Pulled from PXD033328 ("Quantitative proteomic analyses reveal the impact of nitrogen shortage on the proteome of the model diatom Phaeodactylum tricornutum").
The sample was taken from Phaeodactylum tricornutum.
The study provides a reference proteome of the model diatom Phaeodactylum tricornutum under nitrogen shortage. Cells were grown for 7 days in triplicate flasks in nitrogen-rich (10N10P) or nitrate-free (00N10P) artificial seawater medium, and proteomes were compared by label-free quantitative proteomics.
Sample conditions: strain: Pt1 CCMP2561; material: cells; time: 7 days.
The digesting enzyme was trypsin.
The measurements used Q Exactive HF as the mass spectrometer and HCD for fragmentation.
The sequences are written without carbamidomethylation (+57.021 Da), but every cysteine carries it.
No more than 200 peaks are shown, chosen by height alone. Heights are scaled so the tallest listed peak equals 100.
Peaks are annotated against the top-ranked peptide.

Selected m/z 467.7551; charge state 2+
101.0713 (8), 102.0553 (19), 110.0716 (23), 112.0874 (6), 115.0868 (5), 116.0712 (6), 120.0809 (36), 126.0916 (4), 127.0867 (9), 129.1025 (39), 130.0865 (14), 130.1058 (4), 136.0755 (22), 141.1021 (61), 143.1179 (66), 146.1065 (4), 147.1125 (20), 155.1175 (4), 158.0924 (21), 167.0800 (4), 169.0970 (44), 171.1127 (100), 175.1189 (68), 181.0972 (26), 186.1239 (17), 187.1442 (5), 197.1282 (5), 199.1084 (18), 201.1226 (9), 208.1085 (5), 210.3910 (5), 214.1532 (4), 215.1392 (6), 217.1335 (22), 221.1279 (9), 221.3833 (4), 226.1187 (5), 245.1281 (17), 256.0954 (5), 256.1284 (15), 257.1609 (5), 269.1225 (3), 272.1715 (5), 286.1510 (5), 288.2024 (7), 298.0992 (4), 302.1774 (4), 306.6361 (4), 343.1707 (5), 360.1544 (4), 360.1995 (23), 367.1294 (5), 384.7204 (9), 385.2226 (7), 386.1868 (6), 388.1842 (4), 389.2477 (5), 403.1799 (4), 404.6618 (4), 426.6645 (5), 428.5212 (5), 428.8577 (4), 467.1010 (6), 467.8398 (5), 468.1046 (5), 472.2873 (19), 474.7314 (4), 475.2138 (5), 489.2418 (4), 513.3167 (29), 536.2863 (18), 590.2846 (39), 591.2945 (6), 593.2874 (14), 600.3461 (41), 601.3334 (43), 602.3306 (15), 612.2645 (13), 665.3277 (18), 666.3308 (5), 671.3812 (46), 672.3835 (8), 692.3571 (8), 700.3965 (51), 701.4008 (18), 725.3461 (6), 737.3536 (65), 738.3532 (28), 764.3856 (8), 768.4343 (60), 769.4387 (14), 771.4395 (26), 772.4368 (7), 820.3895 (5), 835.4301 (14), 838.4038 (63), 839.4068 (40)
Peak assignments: 102.0553 E immonium; 112.0874 R-NH3 immonium; 143.1179 a2; 158.0924 y1-NH3; 171.1127 b2; 175.1189 y1; 288.2024 y2; 389.2477 y3; 472.2873 y4-CH4SO; 536.2863 y4; 601.3334 y5-CH4SO; 665.3277 y5; 666.3308 y5 isotope; 700.3965 y6-CH4SO; 701.4008 y6-CH4SO isotope; 771.4395 y7-CH4SO; 772.4368 y7-CH4SO isotope; 835.4301 y7
Best candidate: VAVEM(ox)TIR
Estimated confidence: confident, 99%
Monoisotopic mass: 933.4954 Da | Mass error: +0.3 ppm | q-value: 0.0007 | Source protein: peptidylprolyl isomerase (PTTT1_LOCUS20880, A0A8J9S4F8) | Location: 138-145 | Protein's organism: Phaeodactylum tricornutum | Order taken from the database: none